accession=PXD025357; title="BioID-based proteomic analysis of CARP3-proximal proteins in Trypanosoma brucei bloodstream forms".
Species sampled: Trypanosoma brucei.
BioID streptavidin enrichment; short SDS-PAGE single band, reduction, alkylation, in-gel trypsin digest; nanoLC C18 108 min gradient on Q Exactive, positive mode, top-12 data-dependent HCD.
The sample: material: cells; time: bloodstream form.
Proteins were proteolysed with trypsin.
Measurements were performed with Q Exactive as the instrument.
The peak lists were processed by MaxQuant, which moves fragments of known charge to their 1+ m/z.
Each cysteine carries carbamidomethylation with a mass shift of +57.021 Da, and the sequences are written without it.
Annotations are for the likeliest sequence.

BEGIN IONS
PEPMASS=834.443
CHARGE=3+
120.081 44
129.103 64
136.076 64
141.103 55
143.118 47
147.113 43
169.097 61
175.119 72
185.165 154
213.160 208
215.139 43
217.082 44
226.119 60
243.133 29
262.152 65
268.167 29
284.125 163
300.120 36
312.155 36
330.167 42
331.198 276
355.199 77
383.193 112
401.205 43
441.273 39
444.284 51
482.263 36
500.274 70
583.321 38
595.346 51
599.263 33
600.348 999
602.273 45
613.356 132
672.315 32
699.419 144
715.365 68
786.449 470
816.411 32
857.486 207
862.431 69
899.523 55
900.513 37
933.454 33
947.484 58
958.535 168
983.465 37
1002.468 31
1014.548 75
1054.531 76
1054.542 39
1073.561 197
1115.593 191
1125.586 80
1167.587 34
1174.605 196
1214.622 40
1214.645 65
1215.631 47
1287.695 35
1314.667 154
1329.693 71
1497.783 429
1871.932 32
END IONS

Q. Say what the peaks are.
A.
141.103: int AP-CO
169.097: int AP
175.119: y1
185.165: a2
213.160: b2
215.139: int LT
217.082: int DT
226.119: int PQ
262.152: y2
312.155: int LDT-H2O
330.167: int LDT
355.199: int ASVP
401.205: int LDTA
441.273: b4
583.321: y5-NH3
595.346: b6-H2O
600.348: y5
613.356: b6
699.419: y6
786.449: y7
857.486: y8
958.535: y9
1054.542: b11-H2O
1073.561: y10
1125.586: b12-H2O
1174.605: y11
1214.622: b13
1215.631: b13 isotope
1287.695: y12
1871.932: y19-NH3

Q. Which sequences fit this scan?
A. LVLDTAPTSSSAALTDTASVPQISR
Est. probability: 0.99

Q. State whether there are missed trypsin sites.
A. Zero missed sites.